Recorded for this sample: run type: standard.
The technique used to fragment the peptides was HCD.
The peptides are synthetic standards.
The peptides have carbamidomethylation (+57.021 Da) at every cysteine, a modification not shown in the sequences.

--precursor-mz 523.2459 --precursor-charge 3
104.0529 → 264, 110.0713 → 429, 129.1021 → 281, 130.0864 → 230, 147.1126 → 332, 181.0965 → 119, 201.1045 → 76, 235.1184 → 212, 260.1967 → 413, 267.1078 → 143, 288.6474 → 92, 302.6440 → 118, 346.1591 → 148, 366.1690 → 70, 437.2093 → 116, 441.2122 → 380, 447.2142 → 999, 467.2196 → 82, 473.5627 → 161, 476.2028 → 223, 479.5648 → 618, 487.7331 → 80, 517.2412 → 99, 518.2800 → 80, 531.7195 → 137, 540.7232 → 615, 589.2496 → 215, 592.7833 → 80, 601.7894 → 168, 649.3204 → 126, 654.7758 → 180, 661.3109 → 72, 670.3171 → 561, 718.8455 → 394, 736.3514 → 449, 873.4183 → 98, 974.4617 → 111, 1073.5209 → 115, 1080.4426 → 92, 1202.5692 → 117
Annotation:
147.1126,y1 +K
260.1967,y2 +I
518.2800,y4 +EE
649.3204,y5 +M
736.3514,y6 +S
873.4183,y7 +H
437.2093,y7++
974.4617,y8 +T
487.7331,y8++
1073.5209,y9 +V
1202.5692,y10 +E
601.7894,y10++
670.3171,y11++ +H
447.2142,y11+++
718.8455,y12++ +P
479.5648,y12+++
654.7758,b11++
129.1021,y1-H2O
130.0864,y1-NH3
592.7833,y10-H2O++
661.3109,y11-H2O++
201.1045,a2
517.2412,parent-H2O+++
235.1184,internal-PH
267.1078,internal-HE
104.0529,immonium M
110.0713,immonium H
Sequences that fit:
  MPHEVTHSMEEIK: 99%
Molecular formula: C66H106N18O22S2
Calculated mass: 1566.7170 Da
Precursor mass error: -0.8 ppm
Cleavages seen: 11 of 12
Stretches of unproven order: none